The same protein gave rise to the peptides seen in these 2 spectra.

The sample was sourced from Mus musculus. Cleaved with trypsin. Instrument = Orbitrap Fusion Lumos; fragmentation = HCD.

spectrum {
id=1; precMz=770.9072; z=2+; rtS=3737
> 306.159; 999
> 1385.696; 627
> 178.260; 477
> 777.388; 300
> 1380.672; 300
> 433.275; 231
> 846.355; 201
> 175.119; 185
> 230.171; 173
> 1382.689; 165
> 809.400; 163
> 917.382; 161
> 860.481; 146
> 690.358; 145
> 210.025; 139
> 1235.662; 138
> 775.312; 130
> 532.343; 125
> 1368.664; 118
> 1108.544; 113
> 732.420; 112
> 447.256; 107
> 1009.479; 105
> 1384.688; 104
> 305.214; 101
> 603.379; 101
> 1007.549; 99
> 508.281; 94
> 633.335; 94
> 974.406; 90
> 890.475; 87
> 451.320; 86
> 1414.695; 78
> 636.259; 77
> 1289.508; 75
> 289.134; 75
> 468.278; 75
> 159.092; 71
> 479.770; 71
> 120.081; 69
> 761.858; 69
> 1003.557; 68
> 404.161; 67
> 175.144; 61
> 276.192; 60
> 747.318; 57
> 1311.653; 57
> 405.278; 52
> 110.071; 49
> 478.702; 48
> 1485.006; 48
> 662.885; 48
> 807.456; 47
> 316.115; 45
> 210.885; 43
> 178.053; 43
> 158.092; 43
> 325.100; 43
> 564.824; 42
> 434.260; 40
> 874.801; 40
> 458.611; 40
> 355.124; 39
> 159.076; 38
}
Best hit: (tmtpro)-QVAEQFLN(deam)MR
Match confidence: 99%
Assignments: 175.119 y1 | 306.159 y2 | 809.400 y6 | 1009.479 y8 | 1108.544 y9 | 433.275 b1 | 532.343 b2 | 603.379 b3 | 732.420 b4 | 860.481 b5 | 1007.549 b6 | 1235.662 b8 | 158.092 y1-NH3 | 289.134 y2-NH3 | 404.161 y3-NH3 | 405.278 a1 | 120.081 imm(F) | 305.214 intact tag

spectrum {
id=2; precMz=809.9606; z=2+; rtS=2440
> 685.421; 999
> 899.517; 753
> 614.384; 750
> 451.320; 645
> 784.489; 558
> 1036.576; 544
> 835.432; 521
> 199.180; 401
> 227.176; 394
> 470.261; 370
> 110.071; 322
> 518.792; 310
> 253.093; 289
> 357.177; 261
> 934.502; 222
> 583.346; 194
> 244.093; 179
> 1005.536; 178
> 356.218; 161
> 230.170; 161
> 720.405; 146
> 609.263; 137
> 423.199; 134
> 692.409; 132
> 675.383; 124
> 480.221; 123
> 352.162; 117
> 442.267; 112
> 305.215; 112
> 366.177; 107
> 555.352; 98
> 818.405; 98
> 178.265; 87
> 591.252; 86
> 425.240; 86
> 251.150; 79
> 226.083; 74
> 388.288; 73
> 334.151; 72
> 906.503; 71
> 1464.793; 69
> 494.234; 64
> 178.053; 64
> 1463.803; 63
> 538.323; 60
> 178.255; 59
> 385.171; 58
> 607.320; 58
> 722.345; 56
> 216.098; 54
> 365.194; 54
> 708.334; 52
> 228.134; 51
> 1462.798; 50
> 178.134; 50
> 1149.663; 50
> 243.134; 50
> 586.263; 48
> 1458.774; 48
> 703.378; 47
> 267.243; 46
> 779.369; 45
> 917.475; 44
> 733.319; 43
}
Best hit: IIENLHDVAYK(tmtpro)
Match confidence: 99%
Assignments: 451.320 y1 | 614.384 y2 | 685.421 y3 | 784.489 y4 | 899.517 y5 | 1036.576 y6 | 518.792 y6++ | 1149.663 y7 | 227.176 b2 | 356.218 b3 | 470.261 b4 | 583.346 b5 | 720.405 b6 | 835.432 b7 | 934.502 b8 | 1005.536 b9 | 703.378 b6-NH3 | 818.405 b7-NH3 | 917.475 b8-NH3 | 199.180 a2 | 442.267 a4 | 555.352 a5 | 692.409 a6 | 906.503 a8 | 216.098 int(EN-CO) | 226.083 int(EN-H2O) | 228.134 int(NL) | 243.134 int(IE) | 244.093 int(EN) | 251.150 int(LH) | 253.093 int(HD) | 352.162 int(HDV) | 357.177 int(IEN) | 365.194 int(NLH) | 366.177 int(LHD) | 423.199 int(HDVA) | 480.221 int(NLHD) | 494.234 int(ENLH) | 110.071 imm(H) | 305.215 intact tag

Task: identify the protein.
Cytochrome b-c1 complex subunit 2, mitochondrial (Uqcrc2, Q9DB77).

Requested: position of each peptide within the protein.
IIENLHDVAYK (173-183), QVAEQFLNMR (232-241).

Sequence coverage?
21 of its 453 residues (5%).